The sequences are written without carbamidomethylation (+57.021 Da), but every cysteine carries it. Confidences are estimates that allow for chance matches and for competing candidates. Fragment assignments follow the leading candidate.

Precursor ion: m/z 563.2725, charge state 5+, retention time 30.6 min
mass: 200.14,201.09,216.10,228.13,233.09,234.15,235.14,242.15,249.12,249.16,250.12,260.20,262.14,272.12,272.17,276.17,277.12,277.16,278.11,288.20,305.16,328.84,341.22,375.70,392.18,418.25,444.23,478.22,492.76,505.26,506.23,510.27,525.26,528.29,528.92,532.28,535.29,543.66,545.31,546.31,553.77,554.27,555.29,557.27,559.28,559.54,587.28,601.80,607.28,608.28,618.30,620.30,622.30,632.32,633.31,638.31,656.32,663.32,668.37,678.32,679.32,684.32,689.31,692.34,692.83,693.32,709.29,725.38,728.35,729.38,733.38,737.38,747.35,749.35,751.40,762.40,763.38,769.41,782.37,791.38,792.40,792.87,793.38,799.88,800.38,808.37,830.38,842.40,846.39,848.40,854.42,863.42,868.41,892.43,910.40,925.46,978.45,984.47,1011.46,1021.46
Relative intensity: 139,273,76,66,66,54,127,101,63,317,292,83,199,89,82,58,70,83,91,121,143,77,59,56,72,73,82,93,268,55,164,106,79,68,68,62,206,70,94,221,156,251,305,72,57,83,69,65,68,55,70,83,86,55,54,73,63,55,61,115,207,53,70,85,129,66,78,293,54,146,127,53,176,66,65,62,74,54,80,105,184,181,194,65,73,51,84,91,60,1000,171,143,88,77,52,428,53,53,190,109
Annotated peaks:
375.70 y6++
444.23 y7++ +H
492.76 y8++ +P
328.84 y8+++
749.35 y12++
792.87 y13++ +S
528.92 y13+++
842.40 y14++ +V
656.32 y16+++ +PW
846.39 b8+
733.38 y6-NH3+
235.14 a2+
Match: VYM[Oxidation]GHGGKPWVSDFNHPHYQAGRR
Confidence in the match: 0.90
Mods: oxidation on M3
Formula: C126H178N40O33S
Calculated mass: 2811.3201 Da
Explained intensity: 11%
Protein match: Cytosolic non-specific dipeptidase (Cndp2, Q9D1A2)
Organism: Mus musculus
Measured neutral mass: 2811.326 Da
Residues whose order the peaks leave open: V1-K8, P9-W10, D13-H16, Y19-R24
Likely co-fragmented peptide: AEAESLYQSK/2 at m/z 563.27, with b2+ 201.09, y2+ 234.15, b3+ 272.12, y4+ 525.26, y6+ 725.38, y7+ 854.42, y8+ 925.46

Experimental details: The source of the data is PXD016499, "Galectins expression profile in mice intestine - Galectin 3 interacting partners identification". Species sampled: Mus musculus. Sample details: strain: C57BL/6; material: jejunum enterocytes. The proteins underwent trypsin digestion. The method of fragmentation was HCD.